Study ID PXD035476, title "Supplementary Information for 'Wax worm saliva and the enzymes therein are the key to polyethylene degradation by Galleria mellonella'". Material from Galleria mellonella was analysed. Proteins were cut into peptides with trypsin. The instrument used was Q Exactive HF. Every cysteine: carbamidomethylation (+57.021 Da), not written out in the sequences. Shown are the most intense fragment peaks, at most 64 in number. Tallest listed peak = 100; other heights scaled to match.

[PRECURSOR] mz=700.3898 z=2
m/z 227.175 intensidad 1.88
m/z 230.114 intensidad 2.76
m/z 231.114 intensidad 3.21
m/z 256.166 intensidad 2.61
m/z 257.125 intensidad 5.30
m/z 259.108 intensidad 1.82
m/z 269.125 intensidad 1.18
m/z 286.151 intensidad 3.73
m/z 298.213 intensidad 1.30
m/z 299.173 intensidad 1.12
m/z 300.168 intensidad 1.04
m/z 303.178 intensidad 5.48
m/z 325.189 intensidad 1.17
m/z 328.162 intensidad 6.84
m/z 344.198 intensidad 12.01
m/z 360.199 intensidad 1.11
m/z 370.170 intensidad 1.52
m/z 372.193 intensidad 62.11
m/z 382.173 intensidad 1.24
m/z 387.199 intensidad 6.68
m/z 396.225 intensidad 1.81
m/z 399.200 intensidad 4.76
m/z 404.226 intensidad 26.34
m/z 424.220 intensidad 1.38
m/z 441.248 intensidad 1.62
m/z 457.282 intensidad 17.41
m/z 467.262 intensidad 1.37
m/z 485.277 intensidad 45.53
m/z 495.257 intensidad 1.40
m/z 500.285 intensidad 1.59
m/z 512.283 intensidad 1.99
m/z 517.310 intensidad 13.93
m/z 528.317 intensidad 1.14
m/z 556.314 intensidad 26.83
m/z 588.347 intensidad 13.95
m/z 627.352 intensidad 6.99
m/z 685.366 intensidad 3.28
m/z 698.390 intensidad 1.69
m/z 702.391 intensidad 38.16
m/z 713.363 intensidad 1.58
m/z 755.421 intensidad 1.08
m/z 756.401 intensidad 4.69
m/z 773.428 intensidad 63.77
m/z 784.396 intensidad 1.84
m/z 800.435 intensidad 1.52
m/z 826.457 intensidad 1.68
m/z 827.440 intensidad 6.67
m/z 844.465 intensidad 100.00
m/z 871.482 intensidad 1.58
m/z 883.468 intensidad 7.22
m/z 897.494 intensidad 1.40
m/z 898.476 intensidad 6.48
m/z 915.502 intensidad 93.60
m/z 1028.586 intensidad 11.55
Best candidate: [-17.0265]-QFLLAAANAITQR
Match confidence: 99%
Modified residues: cyclisation to pyroglutamate on the N-terminus; Elemental formula: C63H102N18O18; Calculated mass: 1398.7619 Da; Precursor mass error: +2.2 ppm; Intensity explained: 96%; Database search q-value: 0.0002; Neutral mass: 1398.765 Da; Order taken from the database: Q1-F2, Q12-R13
Peak identities: int(LL) (227.18), int(TQ) (230.11), a2 (231.11), int(LAA) (256.17), int(AAN) (257.13), b2 (259.11), y2-NH3 (286.15), int(LLA) (298.21), int(NAI) (299.17), y2 (303.18), int(AAAN) (328.16), a3 (344.20), b3 (372.19), y3-NH3 (387.20), y3 (404.23), a4 (457.28), b4-H2O (467.26), b4 (485.28), y4-NH3 (500.29), y4 (517.31), a5 (528.32), b5 (556.31), y5 (588.35), b6 (627.35), y6-NH3 (685.37), b7 (698.39), y6 (702.39), y7-H2O (755.42), y7-NH3 (756.40), y7 (773.43), y8-H2O (826.46), y8-NH3 (827.44), y8 (844.47), b9 (883.47), y9-H2O (897.49), y9-NH3 (898.48), y9 (915.50), y10 (1028.59)